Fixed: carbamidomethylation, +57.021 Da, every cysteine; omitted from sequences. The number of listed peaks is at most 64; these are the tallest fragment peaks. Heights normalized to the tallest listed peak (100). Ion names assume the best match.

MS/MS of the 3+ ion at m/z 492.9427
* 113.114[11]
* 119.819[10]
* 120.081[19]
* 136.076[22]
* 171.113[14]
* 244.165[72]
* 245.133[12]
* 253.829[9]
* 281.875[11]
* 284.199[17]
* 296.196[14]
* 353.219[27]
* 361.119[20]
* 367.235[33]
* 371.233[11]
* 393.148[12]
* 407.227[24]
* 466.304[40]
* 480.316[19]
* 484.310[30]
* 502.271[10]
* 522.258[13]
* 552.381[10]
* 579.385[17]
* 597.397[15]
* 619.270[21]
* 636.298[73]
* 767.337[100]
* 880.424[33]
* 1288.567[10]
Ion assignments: 767.337 -> y6 | 636.298 -> y5 | 244.165 -> y2 | 466.304 -> b5-H2O | 880.424 -> y7 | 484.310 -> b5 | 407.227 -> y3 | 136.076 -> immonium Y | 619.270 -> y5-NH3 | 361.119 -> int MND | 579.385 -> b6-H2O | 284.199 -> b3 | 597.397 -> b6 | 171.113 -> b2 | 522.258 -> y4 | 245.133 -> int LM
Assignment: IGIVTILMNDYPK
Certainty: 0.99
Other contenders: nothing close
PTMs: none
Calculated monoisotopic mass: 1475.8058 Da
Precursor mass error: +0.3 ppm
Matched intensity: 72%
Bond coverage: 9 of 12
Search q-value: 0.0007
Measured neutral mass: 1475.806 Da
Cleavage: one end was not made by the enzyme

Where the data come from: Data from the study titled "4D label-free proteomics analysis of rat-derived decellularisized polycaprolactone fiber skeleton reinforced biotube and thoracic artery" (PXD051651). Sample organism: Rattus norvegicus. Experimental condition: material: decellularized polycaprolactone fiber reinforced biotube. Protein cleavage by trypsin. The instrument was Orbitrap Fusion, and the fragmentation method was HCD.